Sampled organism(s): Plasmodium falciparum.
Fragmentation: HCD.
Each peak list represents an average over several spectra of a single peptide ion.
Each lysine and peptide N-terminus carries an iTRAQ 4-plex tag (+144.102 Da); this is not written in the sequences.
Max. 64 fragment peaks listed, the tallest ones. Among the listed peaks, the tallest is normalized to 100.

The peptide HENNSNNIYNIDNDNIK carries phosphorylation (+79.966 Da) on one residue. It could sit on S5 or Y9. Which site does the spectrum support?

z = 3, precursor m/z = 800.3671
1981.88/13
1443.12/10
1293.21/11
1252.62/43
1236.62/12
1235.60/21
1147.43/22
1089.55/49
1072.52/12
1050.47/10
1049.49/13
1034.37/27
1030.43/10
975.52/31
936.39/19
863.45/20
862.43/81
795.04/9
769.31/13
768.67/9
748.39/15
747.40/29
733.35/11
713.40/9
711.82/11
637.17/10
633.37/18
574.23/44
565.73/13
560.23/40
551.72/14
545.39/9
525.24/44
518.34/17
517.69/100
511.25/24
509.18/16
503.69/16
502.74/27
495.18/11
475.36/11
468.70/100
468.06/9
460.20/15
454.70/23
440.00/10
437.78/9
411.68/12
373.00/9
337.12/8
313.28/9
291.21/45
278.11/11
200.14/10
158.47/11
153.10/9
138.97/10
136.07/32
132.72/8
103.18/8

The modification lies on S5, hence HENNS[Phospho]NNIYNIDNDNIK. Modification at S5 explains b7^2 at 517.69, b8^2 at 574.23 and y9 at 1252.62; modification at Y9 does not.

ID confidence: very strong, 99%
Peaks accounted for: immonium Y at 136.07, internal-YN at 278.11, y1 at 291.21, b6-H3PO4^2 at 411.68, b7-H3PO4^2 at 468.70, b7-NH3^2 at 509.18, b7^2 at 517.69, y3 at 518.34, b3 at 525.24, b8^2 at 574.23, y4 at 633.37, y5 at 747.40, y5 isotope at 748.39, b11^2 at 769.31, y6 at 862.43, y6 isotope at 863.45, b7-H3PO4 at 936.39, y7 at 975.52, b7 at 1034.37, b8-H3PO4 at 1049.49, y16-H2O^2 at 1050.47, y8-NH3 at 1072.52, y8 at 1089.55, y9-NH3 at 1235.60, y9-NH3 isotope at 1236.62, y9 at 1252.62